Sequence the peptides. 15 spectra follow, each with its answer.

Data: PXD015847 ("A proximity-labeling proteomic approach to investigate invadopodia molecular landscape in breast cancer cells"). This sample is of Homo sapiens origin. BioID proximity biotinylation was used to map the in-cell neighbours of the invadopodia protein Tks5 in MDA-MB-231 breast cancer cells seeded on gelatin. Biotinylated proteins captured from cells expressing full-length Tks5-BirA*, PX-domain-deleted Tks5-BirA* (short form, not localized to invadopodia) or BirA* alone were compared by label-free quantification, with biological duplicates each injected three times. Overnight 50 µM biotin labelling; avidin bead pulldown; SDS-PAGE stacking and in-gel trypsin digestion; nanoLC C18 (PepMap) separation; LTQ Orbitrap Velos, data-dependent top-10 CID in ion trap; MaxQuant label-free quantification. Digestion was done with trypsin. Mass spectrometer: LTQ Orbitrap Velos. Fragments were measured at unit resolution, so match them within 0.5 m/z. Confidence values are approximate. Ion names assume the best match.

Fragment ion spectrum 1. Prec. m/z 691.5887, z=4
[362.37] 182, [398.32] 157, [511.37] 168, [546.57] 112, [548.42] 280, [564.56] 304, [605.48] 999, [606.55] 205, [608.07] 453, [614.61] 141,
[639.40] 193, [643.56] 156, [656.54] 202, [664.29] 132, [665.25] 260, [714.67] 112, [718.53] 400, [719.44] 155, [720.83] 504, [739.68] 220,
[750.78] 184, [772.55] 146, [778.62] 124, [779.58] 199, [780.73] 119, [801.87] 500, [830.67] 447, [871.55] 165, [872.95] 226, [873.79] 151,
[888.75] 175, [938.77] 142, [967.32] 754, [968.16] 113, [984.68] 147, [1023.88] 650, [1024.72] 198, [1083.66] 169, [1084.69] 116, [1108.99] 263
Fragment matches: 362.37 y3, 548.42 y4, 605.48 y5, 718.53 y6, 888.75 y8, 564.56 b11^2+, 608.07 b12^2+, 656.54 b13^2+, 750.78 b15^2+, 830.67 b16^2+, 938.77 b18^2+, 967.32 b19^2+, 1023.88 b20^2+, 720.83 b21^3+, 1108.99 b22^2+, 739.68 b22^3+, 801.87 b23^3+, 606.55 y5 iso1, 719.44 y6 iso1
Best match: RGAGAELKDTQSPSTC[+57.0215]SEGLLGWSQK
Estimated confidence: 99%
Chemical formula: C115H187N35O42S
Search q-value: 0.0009

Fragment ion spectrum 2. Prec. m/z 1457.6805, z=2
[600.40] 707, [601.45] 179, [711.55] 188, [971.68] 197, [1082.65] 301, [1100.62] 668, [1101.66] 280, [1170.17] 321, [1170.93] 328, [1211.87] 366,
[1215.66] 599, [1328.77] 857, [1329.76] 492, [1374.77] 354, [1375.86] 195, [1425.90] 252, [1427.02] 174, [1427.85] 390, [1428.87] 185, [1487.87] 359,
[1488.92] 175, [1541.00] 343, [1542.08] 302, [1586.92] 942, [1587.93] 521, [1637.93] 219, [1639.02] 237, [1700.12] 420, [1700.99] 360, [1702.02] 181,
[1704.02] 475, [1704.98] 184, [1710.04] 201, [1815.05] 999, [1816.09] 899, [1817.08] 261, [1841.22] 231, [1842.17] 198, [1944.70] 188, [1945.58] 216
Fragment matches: 600.40 y6, 971.68 y9, 1100.62 y10, 1215.66 y11, 1328.77 y12, 1427.85 y13, 1541.00 y14, 1704.02 y15, 1841.22 y16, 1170.17 y21^2+, 1211.87 b11, 1374.77 b12, 1487.87 b13, 1586.92 b14, 1700.12 b15, 1815.05 b16, 711.55 y7-NH3, 1082.65 y10-H2O, 601.45 y6 iso1, 1101.66 y10 iso1, 1329.76 y12 iso1, 1375.86 b12 iso1, 1428.87 y13 iso1, 1488.92 b13 iso1, 1542.08 y14 iso1, 1587.93 b14 iso1, 1700.99 b15 iso1, 1704.98 y15 iso1, 1816.09 b16 iso1, 1842.17 y16 iso1
Best match: FGELEGWAPSHYLVLDENEQPDPSGK
Estimated confidence: 90%
Chemical formula: C131H188N32O44
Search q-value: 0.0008

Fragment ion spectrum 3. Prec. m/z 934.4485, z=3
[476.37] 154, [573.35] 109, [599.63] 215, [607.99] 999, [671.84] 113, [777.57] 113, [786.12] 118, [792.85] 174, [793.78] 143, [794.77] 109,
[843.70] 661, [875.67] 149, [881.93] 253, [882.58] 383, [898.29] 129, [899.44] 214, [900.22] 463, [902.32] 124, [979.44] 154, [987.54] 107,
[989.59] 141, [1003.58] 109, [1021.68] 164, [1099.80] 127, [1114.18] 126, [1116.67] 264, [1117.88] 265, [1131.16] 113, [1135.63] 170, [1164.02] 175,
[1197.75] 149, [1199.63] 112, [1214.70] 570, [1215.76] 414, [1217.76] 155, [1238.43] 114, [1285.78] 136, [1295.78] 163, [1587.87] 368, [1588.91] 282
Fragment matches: 476.37 y4, 875.67 y8, 989.59 y9, 1214.70 y11, 607.99 y11^2+, 671.84 y12^2+, 792.85 y14^2+, 843.70 y15^2+, 900.22 y16^2+, 979.44 y18^2+, 1238.43 y23^2+, 1003.58 b10, 1116.67 b11, 1217.76 b12, 1587.87 b15, 1114.18 b21^2+, 1164.02 b22^2+, 1197.75 y11-NH3, 1199.63 b12-H2O, 898.29 b17-H2O^2+, 1215.76 y11 iso1, 1588.91 b15 iso1
Best match: VLNSQSESSALTNQQPQNNGEVQNSK
Estimated confidence: 90%
Chemical formula: C112H185N37O47
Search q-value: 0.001

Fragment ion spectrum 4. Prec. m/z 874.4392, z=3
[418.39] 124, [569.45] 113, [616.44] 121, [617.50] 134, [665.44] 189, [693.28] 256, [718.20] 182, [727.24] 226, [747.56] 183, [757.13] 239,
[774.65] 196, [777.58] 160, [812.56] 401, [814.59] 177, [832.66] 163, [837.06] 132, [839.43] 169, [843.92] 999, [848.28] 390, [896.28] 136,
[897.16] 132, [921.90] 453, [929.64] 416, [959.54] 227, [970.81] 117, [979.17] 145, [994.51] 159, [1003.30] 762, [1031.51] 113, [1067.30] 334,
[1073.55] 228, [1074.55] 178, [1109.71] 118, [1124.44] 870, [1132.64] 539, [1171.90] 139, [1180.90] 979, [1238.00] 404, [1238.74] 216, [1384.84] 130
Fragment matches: 617.50 y5, 418.39 y7^2+, 1067.30 y19^2+, 693.28 b12^2+, 837.06 b15^2+, 929.64 b17^2+, 1238.00 b22^2+, 1073.55 a10, 1003.30 y18^2+ or b18^2+, 1124.44 b20^2+ or y20^2+
Best match: NIM[+15.9949]LEQDIAGRQSSINAM[+15.9949]NEKVK
Estimated confidence: 90%
Chemical formula: C107H185N33O39S2
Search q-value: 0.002

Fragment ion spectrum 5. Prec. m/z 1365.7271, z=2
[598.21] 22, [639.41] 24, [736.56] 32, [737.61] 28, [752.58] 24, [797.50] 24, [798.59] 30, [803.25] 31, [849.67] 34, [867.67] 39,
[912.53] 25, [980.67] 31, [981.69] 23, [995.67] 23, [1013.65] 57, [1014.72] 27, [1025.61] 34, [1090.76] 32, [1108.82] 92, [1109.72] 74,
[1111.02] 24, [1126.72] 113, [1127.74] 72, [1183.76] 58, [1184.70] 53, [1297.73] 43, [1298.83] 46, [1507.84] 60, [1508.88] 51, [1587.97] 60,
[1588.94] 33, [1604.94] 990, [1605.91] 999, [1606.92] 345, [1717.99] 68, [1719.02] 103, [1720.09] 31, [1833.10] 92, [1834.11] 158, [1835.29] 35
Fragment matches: 797.50 y6, 1025.61 y8, 1183.76 y10, 1297.73 y11, 1507.84 y13, 1604.94 y14, 1717.99 y15, 1833.10 y16, 1013.65 b9, 1126.72 b10, 1587.97 y14-NH3, 995.67 b9-H2O, 1108.82 b10-H2O, 1014.72 b9 iso1, 1127.74 b10 iso1, 1184.70 y10 iso1, 1508.88 y13 iso1, 1588.94 y14-NH3 iso1, 1605.91 y14 iso1
Best match: LETLLQSIDLPPLNSANNAQYFLR
Estimated confidence: 90%
Chemical formula: C123H196N32O38
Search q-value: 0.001

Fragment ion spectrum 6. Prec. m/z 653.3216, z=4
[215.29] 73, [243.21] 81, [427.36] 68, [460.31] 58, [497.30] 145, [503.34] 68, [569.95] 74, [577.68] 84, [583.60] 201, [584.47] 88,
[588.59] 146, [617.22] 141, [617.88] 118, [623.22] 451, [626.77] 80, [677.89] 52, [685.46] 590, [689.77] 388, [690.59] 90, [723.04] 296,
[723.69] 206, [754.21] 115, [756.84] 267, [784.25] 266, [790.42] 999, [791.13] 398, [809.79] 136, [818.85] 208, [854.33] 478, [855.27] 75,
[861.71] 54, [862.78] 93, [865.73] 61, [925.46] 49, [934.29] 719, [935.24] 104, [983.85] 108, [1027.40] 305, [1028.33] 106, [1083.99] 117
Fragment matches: 689.77 y12^2+, 754.21 y13^2+, 818.85 y14^2+, 854.33 y15^2+, 569.95 y15^3+, 934.29 y16^2+, 623.22 y16^3+, 983.85 y17^2+, 1027.40 y18^2+, 685.46 y18^3+, 1083.99 y19^2+, 790.42 y21^3+, 243.21 b2, 723.69 b13^2+, 427.36 b4-H2O, 583.60 y10^2+ or y5
Best match: LETTLSVC[+57.0215]AEEPDHGQLFTHLGR
Estimated confidence: 99%
Chemical formula: C112H176N32O38S
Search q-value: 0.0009

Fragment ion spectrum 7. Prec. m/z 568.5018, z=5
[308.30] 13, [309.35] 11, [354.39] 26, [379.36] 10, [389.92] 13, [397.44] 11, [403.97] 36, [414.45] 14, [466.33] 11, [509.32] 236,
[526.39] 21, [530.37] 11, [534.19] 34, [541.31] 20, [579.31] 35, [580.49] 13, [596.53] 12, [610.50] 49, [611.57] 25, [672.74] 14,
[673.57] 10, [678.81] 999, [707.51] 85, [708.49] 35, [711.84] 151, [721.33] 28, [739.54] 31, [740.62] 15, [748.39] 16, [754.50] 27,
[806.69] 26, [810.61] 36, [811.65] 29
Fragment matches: 678.81 y17^3+, 711.84 y18^3+, 579.31 b5, 707.51 b6, 354.39 b6^2+, 806.69 b7, 403.97 b7^2+, 580.49 b5 iso1, 708.49 b6 iso1
Best match: KSYSLQVPSDILHLPVELHDFSWK
Estimated confidence: 90%
Chemical formula: C133H200N32O37
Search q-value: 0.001

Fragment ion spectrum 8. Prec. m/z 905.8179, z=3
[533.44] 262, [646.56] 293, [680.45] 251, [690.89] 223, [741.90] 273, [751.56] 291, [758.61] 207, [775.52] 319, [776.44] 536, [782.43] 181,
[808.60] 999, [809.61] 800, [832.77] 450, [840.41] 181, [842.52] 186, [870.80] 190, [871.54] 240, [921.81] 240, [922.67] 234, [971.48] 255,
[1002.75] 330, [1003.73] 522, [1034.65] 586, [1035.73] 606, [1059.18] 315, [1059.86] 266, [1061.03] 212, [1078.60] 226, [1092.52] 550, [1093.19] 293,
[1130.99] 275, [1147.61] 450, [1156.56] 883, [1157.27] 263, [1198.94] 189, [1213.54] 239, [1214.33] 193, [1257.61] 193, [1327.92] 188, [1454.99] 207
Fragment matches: 533.44 y5, 646.56 y6, 775.52 y7, 1034.65 y9, 1147.61 y10, 690.89 b13^2+, 741.90 b14^2+, 971.48 b18^2+, 1035.73 b19^2+, 1092.52 b20^2+, 1156.56 b21^2+, 1213.54 b22^2+, 832.77 b16-H2O^2+
Best match: TRPSVIQGTVEVLTSLMQELQNSGK
Estimated confidence: 90%
Chemical formula: C115H199N33O40S
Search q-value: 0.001

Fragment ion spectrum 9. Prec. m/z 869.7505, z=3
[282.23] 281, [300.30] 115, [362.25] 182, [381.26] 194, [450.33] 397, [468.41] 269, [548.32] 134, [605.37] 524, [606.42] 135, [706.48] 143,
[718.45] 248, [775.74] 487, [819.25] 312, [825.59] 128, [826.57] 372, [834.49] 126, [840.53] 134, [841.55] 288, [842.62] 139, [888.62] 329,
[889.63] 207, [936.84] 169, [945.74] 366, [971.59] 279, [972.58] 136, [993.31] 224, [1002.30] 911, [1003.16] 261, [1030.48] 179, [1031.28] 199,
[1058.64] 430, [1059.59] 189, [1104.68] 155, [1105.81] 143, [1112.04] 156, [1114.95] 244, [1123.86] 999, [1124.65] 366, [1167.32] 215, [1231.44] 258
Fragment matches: 362.25 y3, 548.32 y4, 605.37 y5, 718.45 y6, 888.62 y8, 1104.68 y10, 775.74 y14^2+, 819.25 y15^2+, 1112.04 y20^2+, 971.59 b10, 1058.64 b11, 945.74 b19^2+, 1002.30 b20^2+, 1030.48 b21^2+, 1123.86 b22^2+, 825.59 b9-H2O, 1167.32 b23^2+ or y21-H2O^2+, 1231.44 b24^2+ or y23-H2O^2+, 606.42 y5 iso1, 889.63 y8 iso1, 972.58 b10 iso1, 1059.59 b11 iso1
Best match: GAGAELKDTQSPSTC[+57.0215]SEGLLGWSQK
Estimated confidence: 90%
Chemical formula: C109H175N31O41S
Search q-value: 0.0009

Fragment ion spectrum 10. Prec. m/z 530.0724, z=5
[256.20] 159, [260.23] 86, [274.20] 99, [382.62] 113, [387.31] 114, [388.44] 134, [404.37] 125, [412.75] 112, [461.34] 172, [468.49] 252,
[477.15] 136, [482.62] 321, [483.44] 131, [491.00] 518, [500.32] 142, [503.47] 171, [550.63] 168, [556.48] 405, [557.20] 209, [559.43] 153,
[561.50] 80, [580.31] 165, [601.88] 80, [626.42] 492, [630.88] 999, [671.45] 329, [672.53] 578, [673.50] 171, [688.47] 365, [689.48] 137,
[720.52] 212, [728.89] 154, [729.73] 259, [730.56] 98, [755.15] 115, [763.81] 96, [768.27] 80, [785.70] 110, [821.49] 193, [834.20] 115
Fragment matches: 461.34 y3, 720.52 y6, 821.49 y7, 561.50 y9^2+, 728.89 y12^2+, 785.70 y13^2+, 556.48 y14^3+, 491.00 b8^2+, 763.81 b13^2+, 559.43 y4-NH3
Best match: KPLRPHNHPLATYHYTGSDQWK
Estimated confidence: 90%
Chemical formula: C121H176N36O32
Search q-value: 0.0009

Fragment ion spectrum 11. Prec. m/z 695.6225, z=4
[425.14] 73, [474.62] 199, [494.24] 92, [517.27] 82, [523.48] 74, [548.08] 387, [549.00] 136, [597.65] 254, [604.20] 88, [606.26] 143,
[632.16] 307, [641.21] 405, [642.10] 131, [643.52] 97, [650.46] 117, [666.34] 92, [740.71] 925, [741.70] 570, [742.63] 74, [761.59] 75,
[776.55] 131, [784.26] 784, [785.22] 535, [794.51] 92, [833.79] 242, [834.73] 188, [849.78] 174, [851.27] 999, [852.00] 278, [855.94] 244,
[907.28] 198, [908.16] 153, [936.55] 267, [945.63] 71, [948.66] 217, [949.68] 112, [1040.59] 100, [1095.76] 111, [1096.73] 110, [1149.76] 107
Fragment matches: 606.26 y5, 761.59 b7-H2O, 948.66 y17-H2O^2+ or b9-NH3
Best match: QVAVRPQSVFVSPPPKDNNLSC[+57.0215]ALR
Estimated confidence: 90%
Chemical formula: C121H199N37O36S
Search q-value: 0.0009

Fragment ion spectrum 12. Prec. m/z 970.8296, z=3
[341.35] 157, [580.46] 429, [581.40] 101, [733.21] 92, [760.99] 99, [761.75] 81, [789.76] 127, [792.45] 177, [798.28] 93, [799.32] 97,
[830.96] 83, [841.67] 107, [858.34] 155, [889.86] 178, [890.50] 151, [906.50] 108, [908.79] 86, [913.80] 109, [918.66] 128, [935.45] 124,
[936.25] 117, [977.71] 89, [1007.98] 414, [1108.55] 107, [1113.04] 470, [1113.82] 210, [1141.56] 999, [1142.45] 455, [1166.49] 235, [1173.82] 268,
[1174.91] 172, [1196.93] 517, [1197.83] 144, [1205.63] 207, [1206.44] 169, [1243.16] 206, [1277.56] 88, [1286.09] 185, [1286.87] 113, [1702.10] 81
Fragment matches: 341.35 y3, 580.46 y6, 792.45 y8, 977.71 y10, 1173.82 y12, 733.21 y14^2+, 789.76 y15^2+, 858.34 y16^2+, 1007.98 y19^2+, 1113.04 y21^2+, 1141.56 y22^2+, 841.67 y24^3+, 1108.55 b21^2+, 1166.49 b22^2+, 1286.09 b25^2+, 889.86 y26^3+ or b26^3+, 1205.63 y23^2+ or b23-H2O^2+, 581.40 y6 iso1, 1174.91 y12 iso1
Best match: EDGSLQGPIGNQHIYQPVGKPDPAAPPK
Estimated confidence: 90%
Chemical formula: C129H200N36O41
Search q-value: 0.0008

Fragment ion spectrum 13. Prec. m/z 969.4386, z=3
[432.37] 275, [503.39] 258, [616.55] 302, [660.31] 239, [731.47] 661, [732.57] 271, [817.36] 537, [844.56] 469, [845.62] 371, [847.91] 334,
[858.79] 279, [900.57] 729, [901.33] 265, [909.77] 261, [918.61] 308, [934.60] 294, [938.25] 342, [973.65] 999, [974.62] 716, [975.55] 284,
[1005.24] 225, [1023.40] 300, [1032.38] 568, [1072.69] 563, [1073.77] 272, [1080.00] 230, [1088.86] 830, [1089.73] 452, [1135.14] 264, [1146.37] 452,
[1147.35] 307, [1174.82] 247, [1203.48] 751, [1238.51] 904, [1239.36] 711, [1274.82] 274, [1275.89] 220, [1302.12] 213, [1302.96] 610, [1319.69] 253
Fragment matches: 432.37 y3, 503.39 y4, 616.55 y5, 731.47 y6, 844.56 y7, 973.65 y8, 1072.69 y9, 1274.82 y11, 1032.38 b18^2+, 1088.86 b19^2+, 1146.37 b20^2+, 1238.51 b22^2+, 1302.12 b23^2+, 732.57 y6 iso1, 974.62 y8 iso1, 1073.77 y9 iso1, 1275.89 y11 iso1
Best match: HFLAC[+57.0215]C[+57.0215]SQDAQGQETTVEIDIAQER
Estimated confidence: 90%
Chemical formula: C119H188N36O45S2
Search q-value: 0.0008

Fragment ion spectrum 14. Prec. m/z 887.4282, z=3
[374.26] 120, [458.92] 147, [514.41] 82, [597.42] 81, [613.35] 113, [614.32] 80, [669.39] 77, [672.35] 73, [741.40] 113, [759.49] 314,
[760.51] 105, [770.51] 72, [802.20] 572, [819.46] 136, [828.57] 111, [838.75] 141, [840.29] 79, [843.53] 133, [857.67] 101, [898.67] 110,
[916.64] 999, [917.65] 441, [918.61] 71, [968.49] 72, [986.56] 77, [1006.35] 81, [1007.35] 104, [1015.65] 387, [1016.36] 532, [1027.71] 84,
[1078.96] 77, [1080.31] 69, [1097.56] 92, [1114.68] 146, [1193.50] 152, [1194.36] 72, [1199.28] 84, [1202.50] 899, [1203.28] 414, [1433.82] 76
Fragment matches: 819.46 y8, 916.64 y9, 458.92 y9^2+, 1433.82 y15, 838.75 y17^2+, 1015.65 y20^2+, 1080.31 y21^2+, 802.20 y23^3+, 1114.68 b9, 898.67 y9-H2O, 1027.71 y10-NH3, 613.35 b5-H2O, 968.49 b8-NH3, 1097.56 b9-NH3, 828.57 a7, 1193.50 y23-H2O^2+ or y23-NH3^2+, 1202.50 y23^2+ or y12, 917.65 y9 iso1
Best match: QEPFEPKEEISGSGTQPGGAKEETK
Estimated confidence: 90%
Chemical formula: C113H178N30O44
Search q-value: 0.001

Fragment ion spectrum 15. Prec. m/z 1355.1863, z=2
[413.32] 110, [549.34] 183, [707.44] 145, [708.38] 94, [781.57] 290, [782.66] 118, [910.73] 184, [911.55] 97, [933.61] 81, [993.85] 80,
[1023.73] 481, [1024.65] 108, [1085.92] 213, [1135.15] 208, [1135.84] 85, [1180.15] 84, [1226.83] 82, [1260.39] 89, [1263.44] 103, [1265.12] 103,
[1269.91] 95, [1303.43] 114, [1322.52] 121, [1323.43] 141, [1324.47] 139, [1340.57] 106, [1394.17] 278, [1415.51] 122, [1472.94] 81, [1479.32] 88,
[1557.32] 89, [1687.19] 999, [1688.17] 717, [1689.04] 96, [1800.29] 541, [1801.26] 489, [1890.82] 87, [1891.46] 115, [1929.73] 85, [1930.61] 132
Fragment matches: 549.34 y4, 707.44 y6, 933.61 y8, 1687.19 y15, 1800.29 y16, 1085.92 y19^2+, 781.57 b7, 910.73 b8, 1023.73 b9, 1472.94 y13-H2O, 413.32 a4, 782.66 b7 iso1, 911.55 b8 iso1, 1024.65 b9 iso1, 1688.17 y15 iso1, 1801.26 y16 iso1
Best match: [-17.0265]-QDDVVQLELPVTEAQQLLSAC[+57.0215]LEK
Estimated confidence: 90%
Chemical formula: C117H193N29O42S
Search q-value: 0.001